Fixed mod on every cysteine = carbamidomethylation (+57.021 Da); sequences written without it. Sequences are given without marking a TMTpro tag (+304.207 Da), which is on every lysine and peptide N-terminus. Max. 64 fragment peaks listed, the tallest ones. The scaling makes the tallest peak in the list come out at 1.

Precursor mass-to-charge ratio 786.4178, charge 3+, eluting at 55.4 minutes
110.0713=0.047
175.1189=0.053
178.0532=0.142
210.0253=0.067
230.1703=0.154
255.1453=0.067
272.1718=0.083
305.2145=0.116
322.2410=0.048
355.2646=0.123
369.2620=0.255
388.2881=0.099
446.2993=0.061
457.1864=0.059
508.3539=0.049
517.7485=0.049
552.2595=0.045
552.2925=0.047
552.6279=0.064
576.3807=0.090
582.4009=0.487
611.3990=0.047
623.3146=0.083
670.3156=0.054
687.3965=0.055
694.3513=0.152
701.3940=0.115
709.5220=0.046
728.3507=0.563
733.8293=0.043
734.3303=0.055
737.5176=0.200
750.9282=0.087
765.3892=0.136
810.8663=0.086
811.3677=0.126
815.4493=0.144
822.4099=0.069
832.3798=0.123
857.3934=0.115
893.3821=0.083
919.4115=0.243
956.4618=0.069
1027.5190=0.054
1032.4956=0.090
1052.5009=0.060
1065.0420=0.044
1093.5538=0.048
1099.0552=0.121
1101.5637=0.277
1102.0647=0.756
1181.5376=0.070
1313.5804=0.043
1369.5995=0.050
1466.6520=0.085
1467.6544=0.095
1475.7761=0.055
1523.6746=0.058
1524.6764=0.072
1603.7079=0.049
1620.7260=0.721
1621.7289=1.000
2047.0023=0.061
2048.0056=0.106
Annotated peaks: y1 +R (175.12), y2 +P (272.17), y6 (728.35), y7 +E (857.39), y8 +V (956.46), y11 +N(-nh3)GA (1181.54), y13 +GM (1369.60), y14 +P (1466.65), y14^2 (733.83), y15 +G (1523.67), y16 +P (1620.73), y16^2 (810.87), b1 +K (737.52), b1^2 (369.26), b3^2 +PG (446.30), b9^2 (701.39), b10^2 +V (750.93), b11^2 +E (815.45), y2-NH3 (255.15), y16-NH3 (1603.71), a1 (709.52), int PCAQ (457.19), intact tag (305.21), y14^2 M+1 (734.33), y16^2 M+1 (811.37), y14 M+1 (1467.65), y15 M+1 (1524.68), y16 M+1 (1621.73)
Peptide: KPGPGMN(-nh3)GAVEPCAQPR - moderate, 70%
Neutral mass: 2356.232 Da

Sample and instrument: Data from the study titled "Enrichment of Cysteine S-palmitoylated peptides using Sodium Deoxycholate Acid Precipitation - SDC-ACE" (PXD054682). Species listed for the study: Acyrthosiphon pisum and Mus musculus. Conditions of this sample: material: tissue membrane protein fraction (pooled TMT mix of six tissues); tmt channels: kidney, heart, brain, liver, brown adipose tissue, white adipose tissue (2 replicates each), tissue mixture; extract: SDC-ACE enriched de-palmitoylated peptides; method: TMTpro labelling, high pH RP fractionation, Orbitrap Exploris 480, HCD; fraction: high pH fraction 05. Proteins were digested with trypsin. Fragmentation: HCD.